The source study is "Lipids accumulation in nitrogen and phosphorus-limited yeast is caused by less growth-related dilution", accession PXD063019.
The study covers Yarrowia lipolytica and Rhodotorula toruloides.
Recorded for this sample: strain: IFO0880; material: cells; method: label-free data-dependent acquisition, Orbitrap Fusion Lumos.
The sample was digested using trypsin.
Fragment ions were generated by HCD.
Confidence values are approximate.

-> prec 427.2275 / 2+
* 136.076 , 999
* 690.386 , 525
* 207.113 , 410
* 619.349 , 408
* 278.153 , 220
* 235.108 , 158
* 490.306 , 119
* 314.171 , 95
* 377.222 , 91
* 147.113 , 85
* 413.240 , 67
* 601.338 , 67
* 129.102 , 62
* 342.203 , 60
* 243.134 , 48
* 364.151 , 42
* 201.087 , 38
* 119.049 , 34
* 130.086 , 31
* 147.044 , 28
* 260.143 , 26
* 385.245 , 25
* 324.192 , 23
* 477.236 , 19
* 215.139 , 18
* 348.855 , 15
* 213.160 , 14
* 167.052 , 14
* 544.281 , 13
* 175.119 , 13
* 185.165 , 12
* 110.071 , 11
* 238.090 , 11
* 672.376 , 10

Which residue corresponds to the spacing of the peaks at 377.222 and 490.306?
The gap equals 113.084 and corresponds to leucine or isoleucine (L/I), which has a residue mass of 113.084.

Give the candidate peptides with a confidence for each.
YAELVMK, probability 0.99

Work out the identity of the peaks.
136.076 is Y immonium, 690.386 is y6, 207.113 is a2, 619.349 is y5, 278.153 is y2, 235.108 is b2, 490.306 is y4, 314.171 is int(AEL), 377.222 is y3, 147.113 is y1, 413.240 is int(AELV), 601.338 is y5-H2O, 129.102 is y1-H2O, 342.203 is int(ELV), 243.134 is int(EL), 364.151 is b3, 201.087 is int(AE), 130.086 is y1-NH3, 260.143 is y2-H2O, 324.192 is int(ELV-H2O), 477.236 is b4, 215.139 is int(EL-CO), 213.160 is int(LV), 185.165 is int(LV-CO), 672.376 is y6-H2O

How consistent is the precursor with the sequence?
The m/z should be 427.2280 in theory, so the error is -1.3 ppm.

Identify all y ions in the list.
y1, y2, y3, y4, y5 and y6.